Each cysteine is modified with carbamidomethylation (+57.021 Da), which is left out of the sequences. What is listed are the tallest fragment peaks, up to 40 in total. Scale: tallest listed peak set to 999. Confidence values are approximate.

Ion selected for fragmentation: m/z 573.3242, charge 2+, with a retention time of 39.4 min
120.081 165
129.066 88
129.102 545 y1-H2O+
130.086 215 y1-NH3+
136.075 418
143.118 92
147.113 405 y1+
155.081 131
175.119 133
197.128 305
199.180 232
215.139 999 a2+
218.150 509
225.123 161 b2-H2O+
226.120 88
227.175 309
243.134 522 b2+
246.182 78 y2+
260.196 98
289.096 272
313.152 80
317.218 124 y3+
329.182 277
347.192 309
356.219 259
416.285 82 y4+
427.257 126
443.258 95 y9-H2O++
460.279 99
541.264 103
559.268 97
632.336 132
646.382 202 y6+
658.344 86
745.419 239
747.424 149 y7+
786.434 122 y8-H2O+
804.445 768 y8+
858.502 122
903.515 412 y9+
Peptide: ELVGTTEVAVK, 99%
Formula: C50H88N12O18 | Error: -0.1 ppm | Bond coverage: 8 of 10 | Neutral mass: 1144.634 Da
Probably co-isolated: CGAIITENIR/2 at m/z 573.80, with 175.119 is y1+; 289.096 is b3+; 632.336 is y5+; 745.419 is y6+; 858.502 is y7+

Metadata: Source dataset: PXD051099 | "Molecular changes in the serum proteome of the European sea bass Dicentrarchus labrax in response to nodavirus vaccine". The analysed material came from Dicentrarchus labrax. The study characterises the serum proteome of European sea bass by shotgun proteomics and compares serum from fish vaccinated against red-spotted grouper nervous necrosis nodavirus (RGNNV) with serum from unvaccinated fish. Recorded for this sample: material: blood serum. Digested with trypsin. Instrument for these spectra: Orbitrap Exploris 480.